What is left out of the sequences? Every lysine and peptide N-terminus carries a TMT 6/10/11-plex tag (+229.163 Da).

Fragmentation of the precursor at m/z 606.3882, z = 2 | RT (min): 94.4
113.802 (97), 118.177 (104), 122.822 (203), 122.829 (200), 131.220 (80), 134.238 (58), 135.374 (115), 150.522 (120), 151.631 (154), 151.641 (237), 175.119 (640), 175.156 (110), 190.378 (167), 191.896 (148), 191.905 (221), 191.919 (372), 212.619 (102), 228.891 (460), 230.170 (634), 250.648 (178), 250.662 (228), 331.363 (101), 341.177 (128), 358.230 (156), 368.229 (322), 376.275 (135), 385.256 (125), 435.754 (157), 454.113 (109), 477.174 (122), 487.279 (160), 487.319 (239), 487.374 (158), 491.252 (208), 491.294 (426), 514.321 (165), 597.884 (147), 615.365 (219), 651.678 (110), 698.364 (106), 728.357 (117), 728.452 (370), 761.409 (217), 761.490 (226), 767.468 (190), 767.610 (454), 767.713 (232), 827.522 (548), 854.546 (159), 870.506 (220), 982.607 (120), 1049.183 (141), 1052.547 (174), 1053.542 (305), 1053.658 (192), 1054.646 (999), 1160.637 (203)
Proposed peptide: QGVTLVPLR 99%
Modifications: only the fixed ones; Chemical formula: C52[13C]4H99N14[15N]O14; Bond coverage: 6 of 8; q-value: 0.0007; Protein: SsrA-binding protein (smpB, A0A0D6UBH5); Precursor neutral mass: 1210.762 Da
Peak labels: 175.119 [y1]; 230.170 [cleaved tag]; 358.230 [b1]; 368.229 [y3-NH3]; 385.256 [y3]; 514.321 [b3]; 615.365 [b4]; 728.452 [b5]; 827.522 [b6]; 854.546 [y8]

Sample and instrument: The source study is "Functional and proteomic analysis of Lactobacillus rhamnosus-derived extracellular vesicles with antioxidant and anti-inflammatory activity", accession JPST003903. Species: Lacticaseibacillus rhamnosus. Experimental condition: strain: BS-Pro-8 (KCTC 15876BP); material: bacterial vesicles (extracellular vesicles and cell-derived vesicles, pooled); method: TMT 6-plex, nano-LC C18, Orbitrap Exploris 480; tmt channels: extracellular vesicles and cell-derived vesicles. Peptides were generated by digestion with trypsin. Ions fragmented via HCD.